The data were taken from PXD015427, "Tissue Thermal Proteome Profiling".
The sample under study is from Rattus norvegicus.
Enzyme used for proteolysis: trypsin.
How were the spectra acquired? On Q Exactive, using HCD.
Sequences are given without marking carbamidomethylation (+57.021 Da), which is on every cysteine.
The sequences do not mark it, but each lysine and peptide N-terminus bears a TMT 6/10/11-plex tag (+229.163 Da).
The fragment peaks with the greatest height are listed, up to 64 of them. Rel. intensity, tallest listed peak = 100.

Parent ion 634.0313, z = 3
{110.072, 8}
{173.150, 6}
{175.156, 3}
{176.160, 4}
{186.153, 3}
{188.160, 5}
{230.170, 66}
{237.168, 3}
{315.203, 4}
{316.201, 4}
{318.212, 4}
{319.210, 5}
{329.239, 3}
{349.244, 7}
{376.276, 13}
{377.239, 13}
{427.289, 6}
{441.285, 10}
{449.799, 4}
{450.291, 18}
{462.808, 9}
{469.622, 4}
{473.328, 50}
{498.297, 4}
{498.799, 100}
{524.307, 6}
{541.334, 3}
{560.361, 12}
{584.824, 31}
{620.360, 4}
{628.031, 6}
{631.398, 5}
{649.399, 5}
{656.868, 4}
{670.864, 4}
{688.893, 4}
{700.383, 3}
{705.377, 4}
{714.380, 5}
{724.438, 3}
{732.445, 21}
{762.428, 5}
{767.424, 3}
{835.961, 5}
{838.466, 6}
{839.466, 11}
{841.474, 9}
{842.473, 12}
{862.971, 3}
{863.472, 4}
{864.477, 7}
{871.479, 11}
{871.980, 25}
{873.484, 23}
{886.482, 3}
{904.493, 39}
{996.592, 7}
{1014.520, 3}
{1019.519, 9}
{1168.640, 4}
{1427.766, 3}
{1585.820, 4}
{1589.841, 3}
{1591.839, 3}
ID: RSSPGNLRDQSPK
Probability correct: 90%
PTMs: only the fixed ones | Chemical formula: C74[13C]8H140N24[15N]2O25 | Calculated monoisotopic mass: 1899.0692 Da | Explained intensity: 25% | Neutral mass: 1899.072 Da | Order not shown by the fragments: R1-Q10
Identified fragments:
* 376.28 = y1
* 473.33 = y2
* 237.17 = y2++
* 560.36 = y3
* 670.86 = b10++
* 1427.77 = b11
* 714.38 = b11++
* 705.38 = b11-H2O++
* 628.03 = parent-H2O+++
* 230.17 = intact tag